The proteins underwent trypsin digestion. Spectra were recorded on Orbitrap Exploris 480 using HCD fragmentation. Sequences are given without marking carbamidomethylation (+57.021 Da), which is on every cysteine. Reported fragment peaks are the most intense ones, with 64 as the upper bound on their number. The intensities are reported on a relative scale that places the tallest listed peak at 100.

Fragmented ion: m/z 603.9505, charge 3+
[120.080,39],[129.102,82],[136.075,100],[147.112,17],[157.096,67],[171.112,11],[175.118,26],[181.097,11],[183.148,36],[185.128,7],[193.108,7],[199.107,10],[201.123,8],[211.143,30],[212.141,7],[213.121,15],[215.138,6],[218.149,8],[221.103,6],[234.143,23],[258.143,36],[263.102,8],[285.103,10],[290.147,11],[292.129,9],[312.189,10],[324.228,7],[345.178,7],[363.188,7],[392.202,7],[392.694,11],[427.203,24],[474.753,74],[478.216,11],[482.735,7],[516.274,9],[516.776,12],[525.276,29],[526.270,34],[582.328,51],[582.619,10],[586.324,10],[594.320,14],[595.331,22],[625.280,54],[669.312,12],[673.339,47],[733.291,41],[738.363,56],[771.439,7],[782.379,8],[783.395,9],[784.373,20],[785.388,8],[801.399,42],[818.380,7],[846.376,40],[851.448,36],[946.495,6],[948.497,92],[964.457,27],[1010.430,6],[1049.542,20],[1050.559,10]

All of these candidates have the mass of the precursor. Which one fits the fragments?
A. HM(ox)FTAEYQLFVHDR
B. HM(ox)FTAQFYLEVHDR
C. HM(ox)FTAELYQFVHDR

Answer: C
b and y ion matches: 8 for A, 6 for B and 11 for C.

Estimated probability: 99%
Fragment matches: 120.080: F immonium, 136.075: Y immonium, 175.118: y1, 221.103: b2-CH4SO, 285.103: b2, 290.147: y2, 392.202: y6-H2O^2+, 392.694: y6-NH3^2+, 427.203: y3, 482.735: y7^2+, 526.270: y4, 582.619: parent-CH4SO^3+, 673.339: y5, 733.291: b6, 782.379: b7-CH4SO, 783.395: y6-H2O, 784.373: y6-NH3, 801.399: y6, 818.380: a7, 846.376: b7, 964.457: y7